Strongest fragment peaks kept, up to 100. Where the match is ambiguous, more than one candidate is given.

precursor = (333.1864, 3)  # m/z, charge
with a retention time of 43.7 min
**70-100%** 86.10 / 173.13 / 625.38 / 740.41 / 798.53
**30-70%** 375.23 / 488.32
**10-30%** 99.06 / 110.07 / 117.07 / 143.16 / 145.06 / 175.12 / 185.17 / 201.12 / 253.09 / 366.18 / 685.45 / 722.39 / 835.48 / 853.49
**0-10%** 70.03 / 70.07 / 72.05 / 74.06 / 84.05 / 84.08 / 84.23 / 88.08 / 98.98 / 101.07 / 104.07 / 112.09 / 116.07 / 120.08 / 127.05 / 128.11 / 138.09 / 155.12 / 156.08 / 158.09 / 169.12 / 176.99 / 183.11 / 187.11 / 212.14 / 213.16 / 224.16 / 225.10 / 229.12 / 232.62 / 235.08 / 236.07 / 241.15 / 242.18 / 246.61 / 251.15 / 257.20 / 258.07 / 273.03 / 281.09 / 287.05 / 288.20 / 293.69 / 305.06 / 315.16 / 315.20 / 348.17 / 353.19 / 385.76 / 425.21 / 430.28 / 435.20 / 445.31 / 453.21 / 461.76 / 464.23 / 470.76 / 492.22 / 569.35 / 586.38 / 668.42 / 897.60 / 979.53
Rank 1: GSIDHISIR - high, 99%
PTMs: none
Calculated monoisotopic mass: 996.5352 Da
Matched intensity: 59%
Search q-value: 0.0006
Neutral mass: 996.537 Da
Order not shown by the fragments: none
Peaks accounted for: Imm-L/I 86.10 | Imm-H 110.07 | Imm-R-NH3 112.09 | a2+ 117.07 | b2-H2O+ 127.05 | b2+ 145.06 | y1-NH3+ 158.09 | y1+ 175.12 | internal-DH-CO 225.10 | internal-ID 229.12 | b5-H2O++ 246.61 | internal-HI 251.15 | internal-DH 253.09 | y2+ 288.20 | internal-IDH 366.18 | y3+ 375.23 | internal-SIDH 453.21 | y8-H2O++ 461.76 | y8++ 470.76 | y4+ 488.32 | b5-H2O+ 492.22 | y5+ 625.38 | y6-H2O+ 722.39 | y6+ 740.41 | y7-H2O+ 835.48 | y7+ 853.49
Another precursor seems to contribute: TVIVGVVRR, 3+, precursor 333.55. Ions: b2+ 201.12 | y5+ 586.38 | y6+ 685.45 | y7+ 798.53 | y8+ 897.60

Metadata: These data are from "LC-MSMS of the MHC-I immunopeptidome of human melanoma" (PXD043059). Organism: Homo sapiens. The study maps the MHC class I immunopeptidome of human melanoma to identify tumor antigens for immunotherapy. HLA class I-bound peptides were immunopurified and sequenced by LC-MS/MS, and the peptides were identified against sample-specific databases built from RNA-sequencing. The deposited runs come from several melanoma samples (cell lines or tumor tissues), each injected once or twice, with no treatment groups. Sample details: extract: MHC class I immunoprecipitated peptides. A protease was not used on the sample before the peptides were measured. The peptides were measured on orbitrap.